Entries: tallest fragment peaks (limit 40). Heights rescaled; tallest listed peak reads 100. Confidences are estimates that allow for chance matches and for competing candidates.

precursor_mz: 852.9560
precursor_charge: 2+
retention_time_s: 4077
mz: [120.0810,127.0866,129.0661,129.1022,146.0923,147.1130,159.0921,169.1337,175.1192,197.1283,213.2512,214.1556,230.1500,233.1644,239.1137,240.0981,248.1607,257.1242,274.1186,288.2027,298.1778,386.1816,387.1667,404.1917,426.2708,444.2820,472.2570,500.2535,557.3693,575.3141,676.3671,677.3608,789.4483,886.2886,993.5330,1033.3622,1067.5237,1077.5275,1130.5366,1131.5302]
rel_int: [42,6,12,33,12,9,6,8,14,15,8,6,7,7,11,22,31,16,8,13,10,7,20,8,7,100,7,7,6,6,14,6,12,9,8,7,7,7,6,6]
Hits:
* QQFIEM[+15.9949]AGNLIPVTK (90%)
Elemental formula: C76H125N19O23S; Calculated monoisotopic mass: 1703.8916 Da; Precursor error: +3.4 ppm; Bonds covered: 6 of 14; Protein: Ankyrin (DPMN_032705, A0A9D4RI74); Order taken from the database: I4-L10, P12-V13
Peak labels:
- 120.0810: imm. F
- 129.0661: int AG
- 129.1022: y1-H2O+
- 147.1130: y1+
- 169.1337: int PV-CO
- 197.1283: int PV
- 230.1500: y2-H2O+
- 239.1137: b2-H2O+
- 240.0981: b2-NH3+
- 248.1607: y2+
- 257.1242: b2+
- 298.1778: int PVT
- 386.1816: b3-H2O+
- 387.1667: b3-NH3+
- 404.1917: b3+
- 426.2708: y4-H2O+
- 444.2820: y4+
- 500.2535: b4-NH3+
- 557.3693: y5+
- 1130.5366: b10-H2O+
- 1131.5302: b10-H2O+ M+1

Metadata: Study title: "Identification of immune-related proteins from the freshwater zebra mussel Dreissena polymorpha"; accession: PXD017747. The sample comes from Dreissena polymorpha. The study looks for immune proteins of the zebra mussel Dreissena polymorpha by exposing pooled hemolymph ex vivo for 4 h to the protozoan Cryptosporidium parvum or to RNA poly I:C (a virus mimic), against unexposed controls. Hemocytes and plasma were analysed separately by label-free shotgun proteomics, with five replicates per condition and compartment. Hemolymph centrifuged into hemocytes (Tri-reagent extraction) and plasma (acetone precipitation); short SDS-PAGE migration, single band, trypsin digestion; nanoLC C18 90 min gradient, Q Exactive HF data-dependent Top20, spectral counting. The enzyme used for digestion was trypsin. Analysis was carried out on Q Exactive HF.